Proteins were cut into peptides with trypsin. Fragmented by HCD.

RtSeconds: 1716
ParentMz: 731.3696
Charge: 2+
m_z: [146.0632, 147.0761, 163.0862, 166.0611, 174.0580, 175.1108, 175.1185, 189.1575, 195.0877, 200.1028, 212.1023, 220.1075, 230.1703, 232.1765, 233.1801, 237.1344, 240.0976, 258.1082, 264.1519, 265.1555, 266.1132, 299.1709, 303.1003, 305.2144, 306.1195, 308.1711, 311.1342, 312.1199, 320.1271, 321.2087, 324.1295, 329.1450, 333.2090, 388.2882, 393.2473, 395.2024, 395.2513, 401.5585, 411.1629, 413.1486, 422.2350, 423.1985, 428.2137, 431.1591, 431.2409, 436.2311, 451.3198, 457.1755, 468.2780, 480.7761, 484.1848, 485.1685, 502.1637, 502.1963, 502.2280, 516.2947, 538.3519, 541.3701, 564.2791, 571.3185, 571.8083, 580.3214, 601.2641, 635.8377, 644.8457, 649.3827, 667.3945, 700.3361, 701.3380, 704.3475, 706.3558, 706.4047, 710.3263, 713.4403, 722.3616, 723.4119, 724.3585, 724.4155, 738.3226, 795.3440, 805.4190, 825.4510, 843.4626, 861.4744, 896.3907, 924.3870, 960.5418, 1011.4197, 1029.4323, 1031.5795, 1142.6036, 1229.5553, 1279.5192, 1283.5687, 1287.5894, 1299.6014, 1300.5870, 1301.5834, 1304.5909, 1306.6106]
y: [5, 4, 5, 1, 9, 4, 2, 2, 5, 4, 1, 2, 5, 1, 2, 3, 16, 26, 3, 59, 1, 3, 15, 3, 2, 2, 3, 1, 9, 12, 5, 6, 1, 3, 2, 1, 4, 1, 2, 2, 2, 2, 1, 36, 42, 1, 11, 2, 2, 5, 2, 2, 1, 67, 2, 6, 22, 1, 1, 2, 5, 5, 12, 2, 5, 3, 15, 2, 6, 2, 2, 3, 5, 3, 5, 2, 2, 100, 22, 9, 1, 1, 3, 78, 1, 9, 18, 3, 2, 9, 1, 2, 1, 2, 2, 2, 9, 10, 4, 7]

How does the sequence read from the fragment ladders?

Taking the precursor at m/z 731.3696 with its charge of 2+, we get a neutral mass of 1460.725 Da.

In the y series, reading runs from the C-terminus and begins at water plus a proton (19.018):
y1 451.3198: +432.3020 = K(+304.21)
y2 538.3519: +87.0321 = S
y3 667.3945: +129.0426 = E
y4 724.4155: +57.0210 = G
y5 861.4744: +137.0589 = H
y6 960.5418: +99.0674 = V
y7 1031.5795: +71.0377 = A
End of the y ladder to MH+: 430.15 = residues not identified by this step

b series, N-terminal end first, starting from the mass of a proton (1.007):
b1 174.0580: +173.0507 = M with the terminal +42.01
b2 303.1003: +129.0423 = E
b3 431.1591: +128.0588 = Q
b4 502.1963: +71.0372 = A
b5 601.2641: +99.0678 = V
b6 738.3226: +137.0585 = H
b7 795.3440: +57.0214 = G
b8 924.3870: +129.0430 = E
b9 1011.4197: +87.0327 = S
What is left from the last b ion to MH+ less water: 432.30 = K(+304.21)

Peptide: [Acetyl]-MEQAVHGESK[TMTpro] | calculated mass: 1460.725 Da.

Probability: 99%
Fragment assignments: a(1)+ = 146.0632; b(1)+ = 174.0580; HG internal = 195.0877; QA internal = 200.1028; VH internal = 237.1344; EQ-H2O internal = 240.0976; EQ internal = 258.1082; QAV internal = 299.1709; b(2)+ = 303.1003; cleaved tag = 305.2144; HGE-H2O internal = 306.1195; AVH internal = 308.1711; EQA-H2O internal = 311.1342; HGE internal = 324.1295; EQA internal = 329.1450; HGES internal = 411.1629; b(3)-H2O+ = 413.1486; y(5)-H2O++ = 422.2350; VHGE internal = 423.1985; EQAV internal = 428.2137; b(3)+ = 431.1591; y(5)++ = 431.2409; QAVH internal = 436.2311; y(1)+ = 451.3198; y(6)++ = 480.7761; b(4)-H2O+ = 484.1848; b(4)-NH3+ = 485.1685; b(4)+ = 502.1963; y(7)++ = 516.2947; y(2)+ = 538.3519; y(8)-H2O++ = 571.3185; y(8)-NH3++ = 571.8083; y(8)++ = 580.3214; b(5)+ = 601.2641; y(9)-H2O++ = 635.8377; y(9)++ = 644.8457; y(3)-H2O+ = 649.3827; y(3)+ = 667.3945; y(4)-H2O+ = 706.4047; a(6)+ = 710.3263; p-H2O++ = 722.3616; y(4)+ = 724.4155; b(6)+ = 738.3226; b(7)+ = 795.3440; y(5)-H2O+ = 843.4626; y(5)+ = 861.4744; a(8)+ = 896.3907; b(8)+ = 924.3870; y(6)+ = 960.5418; b(9)+ = 1011.4197; y(7)+ = 1031.5795; y(8)-NH3+ = 1142.6036